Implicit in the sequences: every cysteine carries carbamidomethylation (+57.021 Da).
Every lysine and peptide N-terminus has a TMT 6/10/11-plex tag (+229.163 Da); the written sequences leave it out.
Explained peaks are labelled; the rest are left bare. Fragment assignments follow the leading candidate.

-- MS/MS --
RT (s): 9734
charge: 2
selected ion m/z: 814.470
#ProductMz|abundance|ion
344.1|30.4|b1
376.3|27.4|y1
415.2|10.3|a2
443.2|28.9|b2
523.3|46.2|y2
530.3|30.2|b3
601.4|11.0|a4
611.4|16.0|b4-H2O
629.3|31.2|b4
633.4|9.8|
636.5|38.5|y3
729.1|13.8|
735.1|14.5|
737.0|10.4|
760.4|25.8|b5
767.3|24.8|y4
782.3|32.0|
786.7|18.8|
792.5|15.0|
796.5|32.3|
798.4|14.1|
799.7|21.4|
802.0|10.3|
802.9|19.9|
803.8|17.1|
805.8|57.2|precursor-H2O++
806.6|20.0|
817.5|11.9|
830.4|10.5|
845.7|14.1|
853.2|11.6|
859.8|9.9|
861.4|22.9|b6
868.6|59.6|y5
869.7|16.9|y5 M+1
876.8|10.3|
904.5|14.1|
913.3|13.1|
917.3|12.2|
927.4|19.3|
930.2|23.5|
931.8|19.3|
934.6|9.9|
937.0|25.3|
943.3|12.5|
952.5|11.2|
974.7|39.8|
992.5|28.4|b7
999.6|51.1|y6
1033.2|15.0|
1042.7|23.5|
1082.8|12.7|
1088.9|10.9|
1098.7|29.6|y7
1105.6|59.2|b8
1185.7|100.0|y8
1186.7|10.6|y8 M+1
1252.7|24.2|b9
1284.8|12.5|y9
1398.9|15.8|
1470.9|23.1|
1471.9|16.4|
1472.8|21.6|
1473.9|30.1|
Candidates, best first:
1. NVSVMTMIFK, near certain, 99%
Modifications: only the fixed ones
Formula: C68[13C]8H128N14[15N]2O18S2
Calculated monoisotopic mass: 1626.9243 Da
Source protein: Translation initiation factor eIF2B subunit epsilon (EIF2B5, Q13144)
Location: 177-186
Taxon: Homo sapiens

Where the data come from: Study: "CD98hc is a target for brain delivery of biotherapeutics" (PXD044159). The material is from Homo sapiens. Protease: trypsin. Recorded with CID fragmentation (instrument: Orbitrap Fusion). Fragments were measured at unit resolution, so match them within 0.5 m/z.